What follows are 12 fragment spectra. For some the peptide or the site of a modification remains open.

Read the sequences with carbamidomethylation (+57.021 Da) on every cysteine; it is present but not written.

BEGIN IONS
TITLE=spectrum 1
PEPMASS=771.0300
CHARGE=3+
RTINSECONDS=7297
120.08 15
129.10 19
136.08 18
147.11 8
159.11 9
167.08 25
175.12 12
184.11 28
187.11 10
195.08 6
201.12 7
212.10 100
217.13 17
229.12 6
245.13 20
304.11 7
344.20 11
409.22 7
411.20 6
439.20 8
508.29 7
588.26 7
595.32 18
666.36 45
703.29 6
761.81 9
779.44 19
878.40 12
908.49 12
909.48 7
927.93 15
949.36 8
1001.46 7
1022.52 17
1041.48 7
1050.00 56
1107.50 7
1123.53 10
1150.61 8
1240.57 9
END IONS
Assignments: {"y1 +R": 175.12, "y3 +AY": 409.22, "y4 +V": 508.29, "y5 +S": 595.32, "y6 +A": 666.36, "y7 +I": 779.44, "y8 +E": 908.49, "y9 +N": 1022.52, "y10 +K": 1150.61, "y15++": 878.40, "y16++ +V": 927.93, "y17++ +F": 1001.46, "y18++ +P": 1050.00, "b2 +PN": 212.10, "y18-NH3++": 1041.48, "b2-NH3": 195.08, "b4-NH3": 439.20, "a2": 184.11, "internal-SV-CO": 159.11, "internal-SV": 187.11, "internal-VE-CO": 201.12, "internal-PF-CO": 217.13, "internal-VE": 229.12, "internal-PF": 245.13, "internal-PFV": 344.20, "internal-PFVED": 588.26, "internal-PFVEDD": 703.29, "immonium F": 120.08, "immonium Y": 136.08}
Peptide: PNPFVEDDMDKNEIASVAYR picked at isotope +1
Confidence in the match: 90%
Share of listed intensity explained: 82%; Bonds covered: 13 of 19; Precursor neutral mass: 2310.068 Da (M+1 peak)

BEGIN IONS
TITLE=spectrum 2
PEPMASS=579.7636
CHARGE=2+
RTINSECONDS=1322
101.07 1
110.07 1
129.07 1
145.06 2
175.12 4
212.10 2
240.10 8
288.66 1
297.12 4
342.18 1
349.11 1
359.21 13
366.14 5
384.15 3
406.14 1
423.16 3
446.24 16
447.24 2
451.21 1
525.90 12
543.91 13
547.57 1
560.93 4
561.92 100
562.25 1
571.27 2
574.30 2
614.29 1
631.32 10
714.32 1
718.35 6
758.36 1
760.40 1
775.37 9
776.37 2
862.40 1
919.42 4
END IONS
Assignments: {"y1 +R": 175.12, "y3 +PS": 359.21, "y4 +S": 446.24, "y5 +Q": 574.30, "y6 +G": 631.32, "y7 +S": 718.35, "y8 +G": 775.37, "y9 +S": 862.40, "y10 +G": 919.42, "b2 +(-17.03)-QQ": 240.10, "b3 +G": 297.12, "b4 +S": 384.15, "y3-NH3": 342.18, "y6-NH3": 614.29, "y10-H2O++": 451.21, "b4-H2O": 366.14, "b5-H2O": 423.16, "a2": 212.10, "immonium Q": 101.07}
Peptide: (-17.03)-QQGSGSGQSPSR
Confidence in the match: 99%
Share of listed intensity explained: 39%; Bonds covered: 9 of 11; Precursor neutral mass: 1157.513 Da

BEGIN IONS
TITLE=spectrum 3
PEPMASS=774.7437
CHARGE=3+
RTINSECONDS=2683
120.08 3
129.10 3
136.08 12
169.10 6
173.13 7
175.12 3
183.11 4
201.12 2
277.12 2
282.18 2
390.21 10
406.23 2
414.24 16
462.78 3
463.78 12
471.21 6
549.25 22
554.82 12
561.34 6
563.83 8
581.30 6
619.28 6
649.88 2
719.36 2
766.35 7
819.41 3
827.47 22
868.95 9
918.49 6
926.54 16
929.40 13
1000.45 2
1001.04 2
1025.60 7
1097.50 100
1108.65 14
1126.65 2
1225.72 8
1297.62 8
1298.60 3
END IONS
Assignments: {"y1 +R": 175.12, "y3 +SQ": 390.21, "y5 +ND": 619.28, "y6 +F": 766.35, "y7 +Y": 929.40, "y8 +A": 1000.45, "y9 +P": 1097.50, "y9++": 549.25, "y11 +TV": 1297.62, "b8": 827.47, "b8++": 414.24, "b9 +V": 926.54, "b9++": 463.78, "b10 +V": 1025.60, "b11 +T": 1126.65, "b11++": 563.83, "b12 +V": 1225.72, "b11-H2O": 1108.65, "b11-H2O++": 554.82, "internal-PA": 169.10, "internal-TV-CO": 173.13, "internal-TV-H2O": 183.11, "internal-TV": 201.12, "immonium F": 120.08, "immonium Y": 136.08}
Peptide: (+42.01)-LGKTVTNAVVTVPAYFNDSQR
Confidence in the match: 99%
Share of listed intensity explained: 85%; Bonds covered: 11 of 20; Precursor neutral mass: 2321.209 Da

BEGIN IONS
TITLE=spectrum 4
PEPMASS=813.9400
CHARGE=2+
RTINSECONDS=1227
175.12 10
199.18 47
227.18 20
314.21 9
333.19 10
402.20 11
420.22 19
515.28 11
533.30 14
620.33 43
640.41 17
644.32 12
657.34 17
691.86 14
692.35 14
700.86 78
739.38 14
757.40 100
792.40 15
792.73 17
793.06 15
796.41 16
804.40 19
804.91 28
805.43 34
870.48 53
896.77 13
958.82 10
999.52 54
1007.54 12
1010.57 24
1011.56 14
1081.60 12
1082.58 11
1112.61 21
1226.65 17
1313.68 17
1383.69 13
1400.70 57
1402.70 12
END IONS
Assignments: {"y1 +R": 175.12, "y3 +TG": 333.19, "y4 +S": 420.22, "y5 +L": 533.30, "y6 +S": 620.33, "y9 +ELH": 999.52, "y10 +L": 1112.61, "y11 +N": 1226.65, "y12 +S": 1313.68, "y12++": 657.34, "y13 +S": 1400.70, "y13++": 700.86, "b2 +LI": 227.18, "b3 +S": 314.21, "b5 +SN": 515.28, "b7 +LE": 757.40, "b8 +L": 870.48, "b9 +H": 1007.54, "y7-H2O": 739.38, "y13-NH3": 1383.69, "y13-H2O++": 691.86, "y13-NH3++": 692.35, "a2": 199.18, "parent-NH3++": 805.43, "internal-ISSN": 402.20}
Peptide: LISSNLELHSLSTGR
Confidence in the match: 99%
Share of listed intensity explained: 75%; Bonds covered: 12 of 14; Precursor neutral mass: 1625.865 Da

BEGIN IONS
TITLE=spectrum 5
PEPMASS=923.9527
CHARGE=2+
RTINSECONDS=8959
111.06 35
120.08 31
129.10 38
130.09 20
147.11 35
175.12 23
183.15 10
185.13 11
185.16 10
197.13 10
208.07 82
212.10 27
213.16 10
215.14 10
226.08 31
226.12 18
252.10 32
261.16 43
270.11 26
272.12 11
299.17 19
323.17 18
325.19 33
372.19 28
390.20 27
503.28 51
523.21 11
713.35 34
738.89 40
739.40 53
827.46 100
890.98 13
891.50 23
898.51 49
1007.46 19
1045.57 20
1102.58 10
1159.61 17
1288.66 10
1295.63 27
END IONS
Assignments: {"y1 +K": 147.11, "y2 +N": 261.16, "y3 +E": 390.20, "y4 +L": 503.28, "y7 +PNI": 827.46, "y8 +A": 898.51, "y9 +F": 1045.57, "y11 +GG": 1159.61, "y12 +E": 1288.66, "y1-H2O": 129.10, "y1-NH3": 130.09, "y3-H2O": 372.19, "b3-H2O": 270.11, "internal-PN": 212.10, "internal-N(+0.98)VG": 272.12, "internal-PNI": 325.19, "immonium F": 120.08}
Peptide: ATN(+0.98)VGDEGGFAPNILENK
Confidence in the match: 45%
Other candidates: ATNVGDEGGFAPNILENK picked at isotope +1 (prob. 45%)
Precursor neutral mass: 1845.891 Da

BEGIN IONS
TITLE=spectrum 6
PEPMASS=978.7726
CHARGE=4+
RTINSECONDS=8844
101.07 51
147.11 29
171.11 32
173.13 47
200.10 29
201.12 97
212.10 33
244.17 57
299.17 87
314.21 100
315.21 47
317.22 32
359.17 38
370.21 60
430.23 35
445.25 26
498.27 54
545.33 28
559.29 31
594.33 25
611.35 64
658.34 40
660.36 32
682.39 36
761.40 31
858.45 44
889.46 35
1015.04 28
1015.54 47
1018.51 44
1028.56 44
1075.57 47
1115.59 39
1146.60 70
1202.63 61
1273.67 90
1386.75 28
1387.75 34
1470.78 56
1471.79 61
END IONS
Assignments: {"y1 +K": 147.11, "y2 +P": 244.17, "y3 +A": 315.21, "y4 +D": 430.23, "y6 +EV": 658.34, "y8 +TV": 858.45, "y10 +GL": 1028.56, "y11 +S": 1115.59, "y12 +S": 1202.63, "y13 +A": 1273.67, "y14 +I": 1386.75, "b16++": 1015.04, "internal-GLQ": 299.17, "internal-LTV": 314.21, "internal-GLQA": 370.21, "immonium Q": 101.07, "b16++ iso1": 1015.54, "y14 iso1": 1387.75}
Peptide: KEELLFM(+15.99)KKNHEEEVKGLQAQIASSGLTVEVDAPK
Confidence in the match: 90%
Share of listed intensity explained: 49%; Bonds covered: 12 of 34; Precursor neutral mass: 3911.061 Da

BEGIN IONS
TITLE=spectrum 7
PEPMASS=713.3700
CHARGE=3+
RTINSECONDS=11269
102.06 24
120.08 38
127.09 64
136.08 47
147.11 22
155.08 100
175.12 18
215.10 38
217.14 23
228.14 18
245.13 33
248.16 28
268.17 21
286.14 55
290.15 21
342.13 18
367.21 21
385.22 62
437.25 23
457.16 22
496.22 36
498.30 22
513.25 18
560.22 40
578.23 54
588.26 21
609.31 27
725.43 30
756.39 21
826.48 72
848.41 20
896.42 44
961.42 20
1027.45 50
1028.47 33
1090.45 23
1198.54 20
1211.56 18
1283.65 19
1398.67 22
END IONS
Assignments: {"y1 +K": 147.11, "y2 +T": 248.16, "y3 +H": 385.22, "y4 +I": 498.30, "y6 +NL": 725.43, "y7 +T": 826.48, "y12": 1283.65, "y13 +D": 1398.67, "y14++ +L": 756.39, "b2 +GP": 155.08, "b3 +L": 268.17, "b5 +NM": 513.25, "b12": 1198.54, "y3-H2O": 367.21, "b5-NH3": 496.22, "b6-NH3": 609.31, "a2": 127.09, "internal-MI-CO": 217.14, "internal-LN": 228.14, "internal-MI": 245.13, "internal-GDL": 286.14}
Peptide: GPLNMILDDGGDLTNLIHTK picked at isotope +1
Confidence in the match: 90%
Share of listed intensity explained: 56%; Bonds covered: 13 of 19; Precursor neutral mass: 2137.088 Da (M+1 peak)

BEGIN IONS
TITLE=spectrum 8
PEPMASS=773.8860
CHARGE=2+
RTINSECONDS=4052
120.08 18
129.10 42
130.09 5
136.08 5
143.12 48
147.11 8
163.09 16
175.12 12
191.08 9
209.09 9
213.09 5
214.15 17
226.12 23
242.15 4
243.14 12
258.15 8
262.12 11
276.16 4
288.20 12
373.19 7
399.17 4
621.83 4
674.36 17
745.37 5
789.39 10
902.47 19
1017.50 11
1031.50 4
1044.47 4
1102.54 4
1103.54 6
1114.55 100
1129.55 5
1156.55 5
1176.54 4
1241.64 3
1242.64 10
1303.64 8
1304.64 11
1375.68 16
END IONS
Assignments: {"y1 +R": 175.12, "y2 +L": 288.20, "y5 +AWE": 674.36, "y6 +D": 789.39, "y7 +I": 902.47, "y8 +D": 1017.50, "y9 +P": 1114.55, "y10 +K": 1242.64, "y10++": 621.83, "b1 +(+43.01)-F": 191.08, "a1": 163.09, "internal-PD": 213.09, "internal-NK": 243.14, "immonium F": 120.08}
Peptide: (+43.01)-FNKPDIDAWELR
Confidence in the match: 99%
Share of listed intensity explained: 48%; Bonds covered: 9 of 11; Precursor neutral mass: 1545.757 Da

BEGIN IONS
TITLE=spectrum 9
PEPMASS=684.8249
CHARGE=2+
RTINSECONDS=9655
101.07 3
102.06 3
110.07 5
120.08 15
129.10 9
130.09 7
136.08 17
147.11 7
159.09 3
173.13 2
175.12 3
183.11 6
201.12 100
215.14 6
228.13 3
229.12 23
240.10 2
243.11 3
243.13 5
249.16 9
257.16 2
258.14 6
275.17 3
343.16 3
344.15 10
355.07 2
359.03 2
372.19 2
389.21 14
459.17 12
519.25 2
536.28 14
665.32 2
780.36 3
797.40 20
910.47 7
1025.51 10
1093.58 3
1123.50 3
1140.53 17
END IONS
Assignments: {"y1 +K": 147.11, "y2 +Q": 275.17, "y3 +N": 389.21, "y4 +F": 536.28, "y6 +NF": 797.40, "y7 +L": 910.47, "y8 +D": 1025.51, "y9 +D": 1140.53, "b2 +DL": 229.12, "b3 +D": 344.15, "b4 +D": 459.17, "y1-H2O": 129.10, "y1-NH3": 130.09, "y2-H2O": 257.16, "y2-NH3": 258.14, "y3-NH3": 372.19, "y4-NH3": 519.25, "y6-NH3": 780.36, "y9-NH3": 1123.50, "a2": 201.12, "internal-LN": 228.13, "internal-NQ": 243.11, "internal-DLN": 343.16, "immonium Q": 101.07, "immonium F": 120.08}
Peptide: DLDDLNFFNQK
Confidence in the match: 99%
Share of listed intensity explained: 81%; Bonds covered: 8 of 10; Precursor neutral mass: 1367.635 Da

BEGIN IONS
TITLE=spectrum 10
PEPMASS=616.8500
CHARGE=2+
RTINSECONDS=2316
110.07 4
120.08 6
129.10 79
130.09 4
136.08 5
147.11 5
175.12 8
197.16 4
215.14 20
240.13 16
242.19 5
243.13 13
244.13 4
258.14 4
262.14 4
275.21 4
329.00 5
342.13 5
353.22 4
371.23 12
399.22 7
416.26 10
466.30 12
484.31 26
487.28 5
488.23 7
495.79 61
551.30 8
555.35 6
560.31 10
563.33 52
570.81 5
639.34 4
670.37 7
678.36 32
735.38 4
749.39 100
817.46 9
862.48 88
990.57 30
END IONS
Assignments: {"y1 +R": 175.12, "y4 +GLA": 416.26, "y5 +F": 563.33, "y6 +D": 678.36, "y7 +A": 749.39, "y8 +L": 862.48, "y9 +K": 990.57, "y9++": 495.79, "b2 +EL": 243.13, "b3 +K": 371.23, "b4 +L": 484.31, "b5 +A": 555.35, "b6 +D": 670.37, "y9-NH3++": 487.28, "b3-H2O": 353.22, "b4-H2O": 466.30, "a2": 215.14, "internal-LK": 242.19, "immonium F": 120.08}
Peptide: ELKLADFGLAR
Confidence in the match: 99%
Share of listed intensity explained: 72%; Bonds covered: 7 of 10; Precursor neutral mass: 1231.685 Da

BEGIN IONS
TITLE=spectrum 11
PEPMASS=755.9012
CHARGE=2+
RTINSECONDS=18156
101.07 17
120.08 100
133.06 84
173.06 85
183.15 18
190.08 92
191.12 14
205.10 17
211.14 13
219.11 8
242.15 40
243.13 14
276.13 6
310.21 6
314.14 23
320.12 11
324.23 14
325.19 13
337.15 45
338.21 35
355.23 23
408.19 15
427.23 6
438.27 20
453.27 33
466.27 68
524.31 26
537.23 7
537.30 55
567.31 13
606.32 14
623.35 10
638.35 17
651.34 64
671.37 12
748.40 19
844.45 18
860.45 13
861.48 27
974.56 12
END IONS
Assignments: {"y1 +N": 133.06, "y2 +G": 190.08, "y3 +F": 337.15, "y4 +A": 408.19, "y5 +E": 537.23, "y8 +PIL": 860.45, "b3 +(-17.03)-QLL": 338.21, "b4 +Q": 466.27, "b5 +A": 537.30, "b6 +N": 651.34, "b7 +P": 748.40, "b8 +I": 861.48, "b9 +L": 974.56, "y2-NH3": 173.06, "y3-NH3": 320.12, "b8-NH3": 844.45, "a3": 310.21, "a4": 438.27, "a6": 623.35, "internal-PI-CO": 183.15, "internal-AF-CO": 191.12, "internal-FG": 205.10, "internal-PI": 211.14, "internal-AF": 219.11, "internal-LQ": 242.15, "internal-LE": 243.13, "internal-AFG": 276.13, "internal-PIL": 324.23, "internal-NPI": 325.19, "internal-LLQ": 355.23, "internal-LQAN": 427.23, "internal-PILE": 453.27, "internal-PILEA": 524.31, "internal-PILEAF": 671.37, "immonium Q": 101.07, "immonium F": 120.08}
Peptide: (-17.03)-QLLQANPILEAFGN
Confidence in the match: 50%
Other candidates: (-17.03)-QIIQANPLLEAFGN (prob. 50%)
Precursor neutral mass: 1509.788 Da

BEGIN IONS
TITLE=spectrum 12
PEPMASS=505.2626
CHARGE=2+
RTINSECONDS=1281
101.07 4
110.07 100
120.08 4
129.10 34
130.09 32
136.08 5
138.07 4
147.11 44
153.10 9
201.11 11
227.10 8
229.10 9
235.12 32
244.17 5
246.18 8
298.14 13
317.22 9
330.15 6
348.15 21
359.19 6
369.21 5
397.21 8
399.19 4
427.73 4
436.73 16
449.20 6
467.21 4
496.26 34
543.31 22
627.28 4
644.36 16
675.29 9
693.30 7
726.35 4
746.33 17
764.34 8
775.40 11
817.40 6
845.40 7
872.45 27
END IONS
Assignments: {"y1 +K": 147.11, "y2 +V": 246.18, "y3 +A": 317.22, "y5 +PE": 543.31, "y6 +T": 644.36, "y7 +M": 775.40, "y8 +P": 872.45, "y8++": 436.73, "b2 +HP": 235.12, "b4 +MT": 467.21, "b6 +PE": 693.30, "b7 +A": 764.34, "y1-H2O": 129.10, "y1-NH3": 130.09, "y8-H2O++": 427.73, "b3-H2O": 348.15, "b4-H2O": 449.20, "b6-H2O": 675.29, "b7-H2O": 746.33, "b8-H2O": 845.40, "parent-H2O++": 496.26, "internal-PM-CO": 201.11, "internal-PE": 227.10, "internal-PM": 229.10, "internal-PEA": 298.14, "internal-PMT": 330.15, "internal-PEAV": 397.21, "internal-TPEA": 399.19, "internal-PMTPEA": 627.28, "immonium H": 110.07}
Peptide: HPMTPEAVK
Confidence in the match: 99%
Share of listed intensity explained: 91%; Bonds covered: 7 of 8; Precursor neutral mass: 1008.511 Da

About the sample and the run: The sample under study is from Homo sapiens. The data were collected using HCD fragmentation.